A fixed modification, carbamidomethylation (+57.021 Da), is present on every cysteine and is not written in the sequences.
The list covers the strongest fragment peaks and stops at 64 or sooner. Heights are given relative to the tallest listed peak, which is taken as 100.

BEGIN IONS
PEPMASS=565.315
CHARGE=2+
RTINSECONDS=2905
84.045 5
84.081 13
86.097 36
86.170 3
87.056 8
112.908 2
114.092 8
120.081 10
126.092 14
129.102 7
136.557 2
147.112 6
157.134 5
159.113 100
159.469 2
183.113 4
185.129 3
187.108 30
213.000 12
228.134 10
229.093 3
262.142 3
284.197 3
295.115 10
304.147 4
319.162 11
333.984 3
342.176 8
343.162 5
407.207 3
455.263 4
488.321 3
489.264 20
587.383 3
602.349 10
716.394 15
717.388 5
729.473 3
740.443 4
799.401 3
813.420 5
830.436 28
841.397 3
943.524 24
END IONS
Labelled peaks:
y1 +K	147.112
y2 +D	262.142
y3 +G	319.162
y4 +K(ac)	489.264
y5 +L	602.349
y6 +N	716.394
y7 +N	830.436
y8 +L	943.524
b2 +SV	187.108
y1-H2O	129.102
y7-NH3	813.420
y7-NH3++	407.207
a2	159.113
LN internal	228.134
NN internal	229.093
LK(ac) internal	284.197
LNN internal	342.176
K(ac)GD internal	343.162
LNNL internal	455.263
imm. K-NH3	84.081
imm. L/I	86.097
imm. N	87.056
imm. K(ac)-NH3	126.092
What it could be:
- SVLNNLK(ac)GDK, probability 99%
Calculated mass: 1128.6139 Da
Share of listed intensity explained: 79%
Protein: General transcription factor IIE subunit 1 (Gtf2e1, Q9D0D5)
Species: Mus musculus
Neutral mass: 1128.615 Da
Residues the ladder does not order: S1-V2

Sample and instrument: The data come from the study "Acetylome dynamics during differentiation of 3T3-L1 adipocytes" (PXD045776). Species: Mus musculus. Experimental condition: strain: 3T3-L1; material: differentiating adipocyte cells; extract: acetyl-lysine peptide immunoaffinity enrichment. Proteolysis: trypsin. Acquisition instrument: Q Exactive HF.